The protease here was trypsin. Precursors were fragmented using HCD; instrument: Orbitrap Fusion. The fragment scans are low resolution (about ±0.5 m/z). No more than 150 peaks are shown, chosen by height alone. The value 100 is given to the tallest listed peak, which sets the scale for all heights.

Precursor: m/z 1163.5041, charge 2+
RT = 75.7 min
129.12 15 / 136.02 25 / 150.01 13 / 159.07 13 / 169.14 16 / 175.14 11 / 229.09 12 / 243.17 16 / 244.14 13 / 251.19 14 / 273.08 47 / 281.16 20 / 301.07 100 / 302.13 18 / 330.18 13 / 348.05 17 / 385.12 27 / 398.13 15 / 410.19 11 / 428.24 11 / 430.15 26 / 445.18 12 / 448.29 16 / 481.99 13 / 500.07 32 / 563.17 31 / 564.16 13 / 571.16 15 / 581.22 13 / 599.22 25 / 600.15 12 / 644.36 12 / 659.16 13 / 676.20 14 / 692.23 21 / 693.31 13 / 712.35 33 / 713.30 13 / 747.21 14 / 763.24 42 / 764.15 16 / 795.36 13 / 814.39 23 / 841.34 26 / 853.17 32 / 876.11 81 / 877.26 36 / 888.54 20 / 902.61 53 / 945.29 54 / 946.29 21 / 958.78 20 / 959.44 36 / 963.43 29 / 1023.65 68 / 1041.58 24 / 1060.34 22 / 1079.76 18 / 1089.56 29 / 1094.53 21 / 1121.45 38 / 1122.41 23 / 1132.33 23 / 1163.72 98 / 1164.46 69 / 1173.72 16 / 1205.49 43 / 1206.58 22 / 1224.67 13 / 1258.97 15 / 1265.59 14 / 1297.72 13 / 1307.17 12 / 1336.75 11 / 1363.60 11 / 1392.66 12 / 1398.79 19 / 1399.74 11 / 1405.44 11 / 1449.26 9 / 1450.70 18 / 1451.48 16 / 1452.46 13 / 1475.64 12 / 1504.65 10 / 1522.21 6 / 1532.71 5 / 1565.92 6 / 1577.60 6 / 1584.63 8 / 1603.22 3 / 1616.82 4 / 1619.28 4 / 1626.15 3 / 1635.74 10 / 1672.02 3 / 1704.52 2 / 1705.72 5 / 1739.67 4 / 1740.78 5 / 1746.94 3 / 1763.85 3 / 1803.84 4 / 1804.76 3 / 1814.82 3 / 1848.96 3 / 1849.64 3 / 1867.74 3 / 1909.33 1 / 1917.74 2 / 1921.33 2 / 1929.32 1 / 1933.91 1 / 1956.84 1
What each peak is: 136.02 -> imm. Y | 150.01 -> y1 | 273.08 -> a2 | 281.16 -> y2 | 301.07 -> b2 | 410.19 -> y3 | 430.15 -> b3-H2O | 448.29 -> b3 | 563.17 -> b4 | 564.16 -> b4 isotope | 692.23 -> b5 | 763.24 -> b6 | 764.15 -> b6 isotope | 795.36 -> b15^2+ | 902.61 -> b17^2+ | 945.29 -> b8-H2O | 946.29 -> b8-H2O isotope | 963.43 -> b8 | 1023.65 -> b19^2+ | 1121.45 -> y10 | 1122.41 -> y10 isotope | 1205.49 -> b11 | 1206.58 -> b11 isotope | 1363.60 -> y13 | 1450.70 -> y14 | 1616.82 -> y16-H2O | 1704.52 -> b16 | 1763.85 -> y17 | 1803.84 -> b17 | 1804.76 -> b17 isotope
Top hit: HYFDEALSGGKPGDDDVIEMM
Probability: 99%
PTMs: none; Molecular formula: C100H148N24O36S2; Mass error: +0.3 ppm; Explained intensity: 37%; Cleavages seen: 14 of 20; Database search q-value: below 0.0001; Observed mass: 2324.994 Da; Order not shown by the fragments: H1-Y2, G9-K11, P12-D15